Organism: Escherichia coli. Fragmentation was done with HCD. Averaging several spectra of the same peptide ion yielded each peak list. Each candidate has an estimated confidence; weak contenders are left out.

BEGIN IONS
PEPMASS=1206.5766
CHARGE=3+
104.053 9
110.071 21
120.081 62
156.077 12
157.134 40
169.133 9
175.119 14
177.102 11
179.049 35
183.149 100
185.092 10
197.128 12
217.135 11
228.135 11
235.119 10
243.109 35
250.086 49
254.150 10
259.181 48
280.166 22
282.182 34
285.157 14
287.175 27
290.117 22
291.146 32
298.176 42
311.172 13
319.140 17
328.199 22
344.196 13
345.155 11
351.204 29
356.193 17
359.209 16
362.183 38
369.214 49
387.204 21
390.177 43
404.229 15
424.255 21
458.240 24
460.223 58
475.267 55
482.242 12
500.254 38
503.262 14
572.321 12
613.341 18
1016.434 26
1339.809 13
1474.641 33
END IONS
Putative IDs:
  ALGGGFPISAMLTTAEIASAFHPGSHGSTYGGNPLAC(+57.02), 60%
Explained peaks:
mz,ion
104.053,M immonium
110.071,H immonium
120.081,F immonium
157.134,a2
179.049,y1
228.135,internal-LGG
250.086,y2
280.166,internal-PIS-H2O
282.182,internal-PLA
285.157,internal-LGGG
290.117,internal-SAM
298.176,internal-PIS
319.140,internal-GGGF
328.199,a5
345.155,y3-H2O
356.193,b5
369.214,internal-PISA
460.223,y4
475.267,a6
500.254,internal-PISAM
503.262,b6
613.341,internal-PISAML
1474.641,y15